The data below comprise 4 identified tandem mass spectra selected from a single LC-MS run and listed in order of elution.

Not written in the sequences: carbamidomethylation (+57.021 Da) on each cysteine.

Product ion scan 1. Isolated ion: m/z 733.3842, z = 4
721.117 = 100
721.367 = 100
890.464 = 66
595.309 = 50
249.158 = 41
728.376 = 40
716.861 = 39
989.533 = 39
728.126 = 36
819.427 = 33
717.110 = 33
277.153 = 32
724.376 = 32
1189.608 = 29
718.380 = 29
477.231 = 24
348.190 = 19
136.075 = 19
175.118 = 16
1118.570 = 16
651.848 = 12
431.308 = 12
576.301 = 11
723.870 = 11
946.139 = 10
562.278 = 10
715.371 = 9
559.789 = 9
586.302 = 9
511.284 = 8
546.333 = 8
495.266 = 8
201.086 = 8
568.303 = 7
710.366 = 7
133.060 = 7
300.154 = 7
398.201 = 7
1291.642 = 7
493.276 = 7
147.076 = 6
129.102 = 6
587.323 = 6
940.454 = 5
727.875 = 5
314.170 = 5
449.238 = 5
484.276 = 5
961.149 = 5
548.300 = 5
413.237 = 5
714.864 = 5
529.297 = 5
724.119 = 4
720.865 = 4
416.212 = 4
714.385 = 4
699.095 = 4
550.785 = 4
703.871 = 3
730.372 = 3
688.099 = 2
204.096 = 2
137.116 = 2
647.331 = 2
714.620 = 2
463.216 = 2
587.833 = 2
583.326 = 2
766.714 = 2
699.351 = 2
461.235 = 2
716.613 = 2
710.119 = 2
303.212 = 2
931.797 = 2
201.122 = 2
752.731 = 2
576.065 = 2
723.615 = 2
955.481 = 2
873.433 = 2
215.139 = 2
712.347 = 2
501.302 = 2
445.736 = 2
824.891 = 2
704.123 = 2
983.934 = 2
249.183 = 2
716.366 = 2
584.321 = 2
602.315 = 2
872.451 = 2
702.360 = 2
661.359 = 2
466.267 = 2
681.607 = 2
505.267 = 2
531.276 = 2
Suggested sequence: FYLKMKGDYYRYLAEVATGDDKKR [90%]
Labelled peaks: 890.464: y8; 595.309: y11²⁺; 989.533: y9; 819.427: y7; 724.376: y13-H2O²⁺; 1189.608: y11; 718.380: y6; 477.231: internal YLAE; 348.190: internal YLA; 136.075: immonium Y; 175.118: y1; 1118.570: y10; 651.848: y12²⁺; 431.308: y3; 559.789: y10²⁺; 586.302: y11-H2O²⁺; 546.333: y4; 495.266: y9²⁺; 300.154: internal AEV; 314.170: internal LAE; 413.237: internal LAEV; 550.785: y10-H2O²⁺; 303.212: y2; 873.433: y8-NH3; 445.736: y8²⁺; 872.451: y8-H2O; 661.359: y5

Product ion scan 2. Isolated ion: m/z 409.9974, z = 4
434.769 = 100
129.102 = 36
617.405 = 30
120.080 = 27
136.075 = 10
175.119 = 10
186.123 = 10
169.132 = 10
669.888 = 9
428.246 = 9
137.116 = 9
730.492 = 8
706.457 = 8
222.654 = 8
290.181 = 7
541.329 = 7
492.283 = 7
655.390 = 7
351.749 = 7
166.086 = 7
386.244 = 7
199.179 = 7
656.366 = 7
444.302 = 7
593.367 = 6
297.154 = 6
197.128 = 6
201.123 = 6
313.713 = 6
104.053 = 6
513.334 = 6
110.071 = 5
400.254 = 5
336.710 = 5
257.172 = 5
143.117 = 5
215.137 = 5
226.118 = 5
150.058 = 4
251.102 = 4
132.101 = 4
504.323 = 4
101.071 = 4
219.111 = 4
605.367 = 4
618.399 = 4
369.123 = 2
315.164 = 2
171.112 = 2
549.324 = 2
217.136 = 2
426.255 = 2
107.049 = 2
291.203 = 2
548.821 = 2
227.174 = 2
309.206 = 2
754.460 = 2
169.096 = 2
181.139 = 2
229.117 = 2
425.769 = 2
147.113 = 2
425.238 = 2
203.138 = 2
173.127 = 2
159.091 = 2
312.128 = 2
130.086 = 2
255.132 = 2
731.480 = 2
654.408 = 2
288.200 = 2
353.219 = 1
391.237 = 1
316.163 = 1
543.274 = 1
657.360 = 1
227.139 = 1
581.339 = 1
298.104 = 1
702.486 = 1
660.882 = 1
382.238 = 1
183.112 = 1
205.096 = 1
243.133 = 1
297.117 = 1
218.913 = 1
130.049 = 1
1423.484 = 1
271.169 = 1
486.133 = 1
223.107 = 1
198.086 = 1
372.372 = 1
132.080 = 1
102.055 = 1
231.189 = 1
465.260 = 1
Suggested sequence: IGKEIIDPVLDRIR [99%]
Labelled peaks: 434.769: y7²⁺; 175.119: y1; 669.888: y11²⁺; 428.246: b4; 222.654: y3²⁺; 290.181: y7³⁺; 541.329: b5; 492.283: y8²⁺; 655.390: y5-NH3; 386.244: y6²⁺; 444.302: y3; 297.154: internal GKE-H2O; 513.334: a5; 400.254: a4; 336.710: y5²⁺; 143.117: a2; 605.367: y10²⁺; 315.164: internal GKE; 171.112: b2; 549.324: y9²⁺ M+1; 426.255: y7-NH3²⁺; 548.821: y9²⁺; 754.460: y6-NH3; 425.769: y7-H2O²⁺; 425.238: b8-NH3²⁺; 654.408: b6; 288.200: y2; 581.339: internal PVLDR; 660.882: y11-H2O²⁺; 271.169: b5²⁺; 102.055: immonium E

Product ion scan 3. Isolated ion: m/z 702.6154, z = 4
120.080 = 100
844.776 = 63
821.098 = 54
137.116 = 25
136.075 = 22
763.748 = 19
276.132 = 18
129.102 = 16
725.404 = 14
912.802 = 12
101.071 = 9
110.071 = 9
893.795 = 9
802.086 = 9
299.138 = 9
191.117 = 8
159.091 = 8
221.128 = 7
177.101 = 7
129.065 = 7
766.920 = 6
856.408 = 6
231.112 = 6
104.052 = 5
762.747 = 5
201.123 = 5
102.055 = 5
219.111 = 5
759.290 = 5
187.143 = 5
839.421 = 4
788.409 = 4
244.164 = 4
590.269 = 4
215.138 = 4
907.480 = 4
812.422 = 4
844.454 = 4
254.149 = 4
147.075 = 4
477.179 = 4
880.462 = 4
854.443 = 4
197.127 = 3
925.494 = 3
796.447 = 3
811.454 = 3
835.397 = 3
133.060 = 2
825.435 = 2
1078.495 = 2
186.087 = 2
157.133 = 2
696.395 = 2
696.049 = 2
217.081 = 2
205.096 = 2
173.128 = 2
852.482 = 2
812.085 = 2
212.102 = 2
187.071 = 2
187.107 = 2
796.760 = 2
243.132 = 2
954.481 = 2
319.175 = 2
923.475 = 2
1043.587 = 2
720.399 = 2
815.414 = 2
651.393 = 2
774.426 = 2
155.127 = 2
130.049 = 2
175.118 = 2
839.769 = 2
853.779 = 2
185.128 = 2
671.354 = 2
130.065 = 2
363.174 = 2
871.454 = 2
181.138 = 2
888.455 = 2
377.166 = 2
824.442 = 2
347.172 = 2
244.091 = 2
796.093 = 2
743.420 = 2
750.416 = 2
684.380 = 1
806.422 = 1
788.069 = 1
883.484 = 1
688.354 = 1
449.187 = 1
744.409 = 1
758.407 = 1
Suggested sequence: AGFAGDDAPRAVFPSIVGRPRHQGVMV [90%]
Labelled peaks: 120.080: immonium F; 844.776: y24³⁺; 821.098: y23³⁺; 763.748: y21³⁺; 276.132: b3; 725.404: y20³⁺; 912.802: y26³⁺; 101.071: a2; 110.071: immonium H; 893.795: y25³⁺; 802.086: y22³⁺; 191.117: internal FA-CO; 177.101: internal GF-CO; 129.065: b2; 766.920: y14²⁺; 856.408: b18-NH3²⁺; 104.052: immonium M; 201.123: internal SI; 219.111: internal FA; 925.494: y17²⁺; 186.087: internal QG; 205.096: internal GF; 173.128: internal SI-CO; 187.071: internal DA; 319.175: a4; 923.475: y8; 1043.587: y19-NH3²⁺; 853.779: b25³⁺; 347.172: b4; 244.091: internal AGD; 758.407: y14-NH3²⁺

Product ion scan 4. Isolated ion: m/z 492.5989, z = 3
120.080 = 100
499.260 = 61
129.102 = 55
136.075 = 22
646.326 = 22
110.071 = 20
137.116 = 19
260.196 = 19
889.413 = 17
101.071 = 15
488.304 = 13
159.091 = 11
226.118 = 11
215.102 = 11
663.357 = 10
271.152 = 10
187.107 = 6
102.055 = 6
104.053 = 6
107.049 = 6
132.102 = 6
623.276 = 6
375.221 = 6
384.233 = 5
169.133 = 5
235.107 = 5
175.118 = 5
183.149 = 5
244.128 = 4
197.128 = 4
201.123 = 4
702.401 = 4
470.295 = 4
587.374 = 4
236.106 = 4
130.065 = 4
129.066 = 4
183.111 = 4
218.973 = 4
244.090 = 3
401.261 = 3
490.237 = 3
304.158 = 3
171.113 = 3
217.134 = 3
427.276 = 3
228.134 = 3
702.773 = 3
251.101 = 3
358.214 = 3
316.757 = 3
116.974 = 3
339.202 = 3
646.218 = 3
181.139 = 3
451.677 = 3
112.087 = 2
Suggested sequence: RNLDFQDVLDKL [99%]
Labelled peaks: 120.080: immonium F; 499.260: b4; 646.326: b5; 260.196: y2; 889.413: b7; 101.071: immonium Q; 488.304: y4; 215.102: internal DV; 271.152: b2; 187.107: internal DV-CO; 132.102: y1; 375.221: y3; 384.233: b3; 244.128: internal DK; 702.401: y6; 470.295: y4-H2O; 587.374: y5; 244.090: internal QD; 228.134: internal NL; 112.087: immonium R-NH3

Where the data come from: This sample is of Homo sapiens origin. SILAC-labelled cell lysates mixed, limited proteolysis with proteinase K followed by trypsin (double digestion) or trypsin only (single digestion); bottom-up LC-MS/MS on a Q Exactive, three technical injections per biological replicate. Sample details: material: cell lysate; method: SILAC, Q Exactive; silac pair: MCF-10A vs MCF-7. Note that fragmentation was by HCD.